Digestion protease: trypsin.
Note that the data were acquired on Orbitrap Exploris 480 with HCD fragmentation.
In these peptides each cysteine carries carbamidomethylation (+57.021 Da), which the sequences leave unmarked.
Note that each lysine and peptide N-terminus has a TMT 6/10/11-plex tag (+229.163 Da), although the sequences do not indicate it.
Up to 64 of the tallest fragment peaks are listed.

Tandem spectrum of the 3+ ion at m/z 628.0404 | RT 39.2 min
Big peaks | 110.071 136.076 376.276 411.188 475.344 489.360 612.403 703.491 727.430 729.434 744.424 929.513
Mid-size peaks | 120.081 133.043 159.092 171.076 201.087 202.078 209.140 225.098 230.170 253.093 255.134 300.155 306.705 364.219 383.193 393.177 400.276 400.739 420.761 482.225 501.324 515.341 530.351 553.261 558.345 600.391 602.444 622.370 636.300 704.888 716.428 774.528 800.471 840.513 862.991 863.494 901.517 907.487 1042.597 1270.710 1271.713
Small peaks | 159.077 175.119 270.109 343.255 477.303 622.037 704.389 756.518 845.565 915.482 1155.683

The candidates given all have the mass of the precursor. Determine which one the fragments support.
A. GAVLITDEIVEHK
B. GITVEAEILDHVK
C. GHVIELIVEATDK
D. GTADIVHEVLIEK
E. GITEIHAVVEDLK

Answer B: GITVEAEILDHVK. For the b and y ions, the match counts are 1 for A, 19 for B, 1 for C, 1 for D and 4 for E.

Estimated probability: 99%
Labelled peaks: 110.071 immonium H | 201.087 int. EA | 225.098 int. DH-CO | 230.170 cleaved tag | 253.093 int. DH | 300.155 int. VEA | 306.705 y3^2 | 364.219 y4^2 | 376.276 y1 | 400.276 b2 | 420.761 y5^2 | 475.344 y2 | 477.303 y6^2 | 501.324 b3 | 600.391 b4 | 612.403 y3 | 622.037 prec-H2O^3 | 622.370 prec-NH3^3 | 704.389 b11^2 | 704.888 b11^2 isotope | 727.430 y4 | 729.434 b5 | 800.471 b6 | 840.513 y5 | 901.517 a7 | 929.513 b7 | 1042.597 b8 | 1155.683 b9 | 1270.710 b10 | 1271.713 b10 isotope